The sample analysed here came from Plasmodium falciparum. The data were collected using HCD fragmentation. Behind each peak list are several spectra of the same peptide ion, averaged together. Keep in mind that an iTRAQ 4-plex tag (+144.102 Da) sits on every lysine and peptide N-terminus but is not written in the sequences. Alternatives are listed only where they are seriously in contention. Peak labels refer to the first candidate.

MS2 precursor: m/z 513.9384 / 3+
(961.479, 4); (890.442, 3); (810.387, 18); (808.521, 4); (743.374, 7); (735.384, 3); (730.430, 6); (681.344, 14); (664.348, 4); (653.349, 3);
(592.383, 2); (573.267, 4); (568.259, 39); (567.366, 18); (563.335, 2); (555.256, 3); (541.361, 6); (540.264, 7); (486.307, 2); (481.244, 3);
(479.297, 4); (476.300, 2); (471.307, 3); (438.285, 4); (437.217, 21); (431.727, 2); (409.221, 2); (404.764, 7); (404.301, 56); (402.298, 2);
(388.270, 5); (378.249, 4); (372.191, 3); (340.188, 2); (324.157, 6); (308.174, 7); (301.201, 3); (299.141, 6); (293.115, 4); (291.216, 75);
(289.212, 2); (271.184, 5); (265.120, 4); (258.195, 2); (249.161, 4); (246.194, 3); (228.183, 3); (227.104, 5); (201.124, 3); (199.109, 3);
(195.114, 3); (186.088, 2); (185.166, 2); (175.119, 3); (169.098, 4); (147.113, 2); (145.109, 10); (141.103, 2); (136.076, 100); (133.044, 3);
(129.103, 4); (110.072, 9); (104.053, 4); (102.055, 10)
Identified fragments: 291.216 [y1 +K], 404.301 [y2 +L], 567.366 [y3 +Y], 730.430 [y4 +Y], 308.174 [b1 +Y], 437.217 [b2 +E], 568.259 [b3 +M], 681.344 [b4 +I], 810.387 [b5 +E], 409.221 [a2], 540.264 [a3], 653.349 [a4], 265.120 [int. EY-CO], 293.115 [int. EY], 102.055 [imm. E], 104.053 [imm. M], 136.076 [imm. Y], 145.109 [cleaved tag]
Proposed peptide: YEMIEYYLK
Estimated confidence: 0.99
Competing matches: none in contention
PTMs: only the fixed ones; Molecular formula: C68[13C]6H110N12[15N]2O19S; Monoisotopic mass: 1538.7934 Da; Order not fixed by the main ion series: none